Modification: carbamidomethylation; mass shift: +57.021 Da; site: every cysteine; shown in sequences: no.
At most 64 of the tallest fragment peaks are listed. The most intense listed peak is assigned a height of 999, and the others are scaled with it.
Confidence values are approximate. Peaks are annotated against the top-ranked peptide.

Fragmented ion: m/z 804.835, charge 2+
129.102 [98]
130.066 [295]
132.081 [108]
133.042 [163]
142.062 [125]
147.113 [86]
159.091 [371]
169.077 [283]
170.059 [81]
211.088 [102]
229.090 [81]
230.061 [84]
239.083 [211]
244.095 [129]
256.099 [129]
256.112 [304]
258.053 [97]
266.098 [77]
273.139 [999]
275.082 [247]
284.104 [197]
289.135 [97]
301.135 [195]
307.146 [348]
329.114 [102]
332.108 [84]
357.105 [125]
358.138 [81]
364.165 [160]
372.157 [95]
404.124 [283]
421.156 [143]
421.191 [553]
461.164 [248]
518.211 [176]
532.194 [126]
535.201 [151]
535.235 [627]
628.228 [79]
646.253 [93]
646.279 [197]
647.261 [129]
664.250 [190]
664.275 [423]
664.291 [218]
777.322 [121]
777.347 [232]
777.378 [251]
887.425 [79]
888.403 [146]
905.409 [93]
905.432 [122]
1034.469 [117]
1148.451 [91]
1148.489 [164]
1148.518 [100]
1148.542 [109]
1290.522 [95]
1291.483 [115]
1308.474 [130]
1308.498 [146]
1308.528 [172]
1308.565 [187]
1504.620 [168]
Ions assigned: y1-H2O at 129.102, imm(C(cam)) at 133.042, y1 at 147.113, imm(W) at 159.091, int NGG at 229.090, int NE at 244.095, a2 at 273.139, int CN at 275.082, b2-NH3 at 284.104, y2-H2O at 289.135, b2 at 301.135, y2 at 307.146, int ENGG at 358.138, y3 at 364.165, int NEQ at 372.157, int CNE at 404.124, y4 at 421.191, b3 at 461.164, y5-NH3 at 518.211, y5 at 535.235, y6-H2O at 646.253, y6-NH3 at 647.261, y6 at 664.275, y7 at 777.347, y8-H2O at 887.425, y8-NH3 at 888.403, y8 at 905.409, y9 at 1034.469, y10 at 1148.489, y11-H2O at 1290.522, y11-NH3 at 1291.483, y11 at 1308.528
Best hit: NWCNEQIENGGCK, probability 99%
PTMs: only the fixed ones; Theoretical neutral mass: 1607.6457 Da; Bond coverage: 11 of 12; Measured neutral mass: 1607.655 Da

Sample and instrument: The sample originates from Xenopus laevis. Proteome analysis of blastocoel fluid from Xenopus laevis embryos to identify secreted proteins, using sensitive nanoLC-MS/MS with miniaturized spray columns. Protease used: trypsin.